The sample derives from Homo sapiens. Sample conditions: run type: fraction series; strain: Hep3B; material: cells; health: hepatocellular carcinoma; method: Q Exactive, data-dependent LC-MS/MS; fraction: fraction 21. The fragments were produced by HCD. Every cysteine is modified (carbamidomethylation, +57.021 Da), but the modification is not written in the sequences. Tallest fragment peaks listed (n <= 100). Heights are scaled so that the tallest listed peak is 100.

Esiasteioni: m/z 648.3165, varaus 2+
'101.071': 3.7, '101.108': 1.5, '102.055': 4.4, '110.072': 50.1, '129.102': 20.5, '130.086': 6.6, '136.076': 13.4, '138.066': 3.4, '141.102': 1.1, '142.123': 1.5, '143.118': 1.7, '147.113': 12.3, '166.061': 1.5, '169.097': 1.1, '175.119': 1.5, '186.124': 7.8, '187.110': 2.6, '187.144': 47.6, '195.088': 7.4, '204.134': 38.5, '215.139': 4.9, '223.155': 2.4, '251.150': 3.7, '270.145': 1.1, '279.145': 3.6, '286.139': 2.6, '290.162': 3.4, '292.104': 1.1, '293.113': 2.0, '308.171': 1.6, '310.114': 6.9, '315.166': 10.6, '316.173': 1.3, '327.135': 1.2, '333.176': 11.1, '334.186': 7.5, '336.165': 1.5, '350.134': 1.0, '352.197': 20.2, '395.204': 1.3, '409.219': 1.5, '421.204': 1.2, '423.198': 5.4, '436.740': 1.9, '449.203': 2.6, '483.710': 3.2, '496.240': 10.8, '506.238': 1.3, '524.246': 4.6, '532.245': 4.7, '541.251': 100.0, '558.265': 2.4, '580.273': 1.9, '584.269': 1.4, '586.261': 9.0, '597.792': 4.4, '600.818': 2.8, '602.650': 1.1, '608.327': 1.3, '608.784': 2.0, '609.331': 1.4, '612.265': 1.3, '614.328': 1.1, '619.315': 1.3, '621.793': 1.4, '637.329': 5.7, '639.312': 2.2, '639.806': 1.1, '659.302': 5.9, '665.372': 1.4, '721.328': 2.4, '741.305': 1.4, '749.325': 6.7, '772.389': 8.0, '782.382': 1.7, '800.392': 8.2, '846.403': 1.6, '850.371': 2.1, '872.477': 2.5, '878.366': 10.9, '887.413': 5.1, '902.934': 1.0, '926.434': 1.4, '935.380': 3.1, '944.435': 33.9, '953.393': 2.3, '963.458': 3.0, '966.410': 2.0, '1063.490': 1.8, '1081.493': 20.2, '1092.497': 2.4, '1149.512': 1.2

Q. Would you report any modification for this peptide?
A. The answer is no.

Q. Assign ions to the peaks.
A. [(147.113, "y1 +K"), (204.134, "y2 +G"), (333.176, "y3 +E"), (496.240, "y4 +Y"), (659.302, "y5 +Y"), (772.389, "y6 +L"), (887.413, "y7 +D"), (944.435, "y8 +G"), (1081.493, "y9 +H"), (541.251, "y9^2"), (597.792, "y10^2 +I"), (215.139, "b2 +TI"), (352.197, "b3 +H"), (409.219, "b4 +G"), (524.246, "b5 +D"), (637.329, "b6 +L"), (800.392, "b7 +Y"), (963.458, "b8 +Y"), (1092.497, "b9 +E"), (1149.512, "b10 +G"), (129.102, "y1-H2O"), (130.086, "y1-NH3"), (186.124, "y2-H2O"), (187.110, "y2-NH3"), (315.166, "y3-H2O"), (1063.490, "y9-H2O"), (532.245, "y9-H2O^2"), (334.186, "b3-H2O"), (506.238, "b5-H2O"), (619.315, "b6-H2O"), (782.382, "b7-H2O"), (187.144, "a2"), (609.331, "a6"), (639.312, "parent-H2O^2"), (639.806, "parent-NH3^2"), (195.088, "int HG"), (223.155, "int IH-CO"), (251.150, "int IH"), (286.139, "int GDL"), (293.113, "int YE"), (308.171, "int IHG"), (310.114, "int HGD"), (327.135, "int YY"), (350.134, "int YEG"), (423.198, "int IHGD"), (449.203, "int GDLY"), (101.108, "imm. K"), (102.055, "imm. E"), (110.072, "imm. H"), (136.076, "imm. Y")]

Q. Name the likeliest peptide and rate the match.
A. TIHGDLYYEGK
Conf.: 99%